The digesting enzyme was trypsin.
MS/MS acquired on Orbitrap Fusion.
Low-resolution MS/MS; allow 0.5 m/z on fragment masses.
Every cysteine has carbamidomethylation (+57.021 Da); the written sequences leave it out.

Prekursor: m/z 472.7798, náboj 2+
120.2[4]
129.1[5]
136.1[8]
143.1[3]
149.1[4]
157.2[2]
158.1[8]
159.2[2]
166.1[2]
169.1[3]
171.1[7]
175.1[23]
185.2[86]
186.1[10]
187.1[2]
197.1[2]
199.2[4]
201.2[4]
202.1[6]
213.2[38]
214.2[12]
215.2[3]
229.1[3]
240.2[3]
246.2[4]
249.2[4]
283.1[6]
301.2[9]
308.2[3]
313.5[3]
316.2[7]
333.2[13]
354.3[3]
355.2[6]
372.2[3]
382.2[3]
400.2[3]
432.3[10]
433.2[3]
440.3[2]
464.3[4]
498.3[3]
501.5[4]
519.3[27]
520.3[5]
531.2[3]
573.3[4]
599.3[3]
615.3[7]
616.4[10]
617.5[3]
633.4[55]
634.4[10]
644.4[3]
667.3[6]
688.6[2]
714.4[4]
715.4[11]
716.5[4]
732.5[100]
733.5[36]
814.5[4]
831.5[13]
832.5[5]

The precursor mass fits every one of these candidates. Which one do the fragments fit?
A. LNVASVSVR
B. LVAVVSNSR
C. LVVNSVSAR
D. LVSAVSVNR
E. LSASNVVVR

C. Match counts for b and y ions: 2 for A, 4 for B, 9 for C, 4 for D and 3 for E.

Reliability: 99%
Fragment matches: 732.5 [y7]; 185.2 [a2]; 633.4 [y6]; 213.2 [b2]; 733.5 [y7 M+1]; 519.3 [y5]; 175.1 [y1]; 333.2 [y3]; 831.5 [y8]; 715.4 [y7-NH3]; 432.3 [y4]; 616.4 [y6-NH3]; 634.4 [y6 M+1]; 158.1 [y1-NH3]; 615.3 [y6-H2O]; 316.2 [y3-NH3]; 832.5 [y8 M+1]; 520.3 [y5 M+1]; 246.2 [y2]; 714.4 [y7-H2O]; 716.5 [y7-NH3 M+1]; 814.5 [y8-NH3]; 433.2 [y4 M+1]; 617.5 [y6-NH3 M+1]; 229.1 [y2-NH3]; 157.2 [y1-H2O]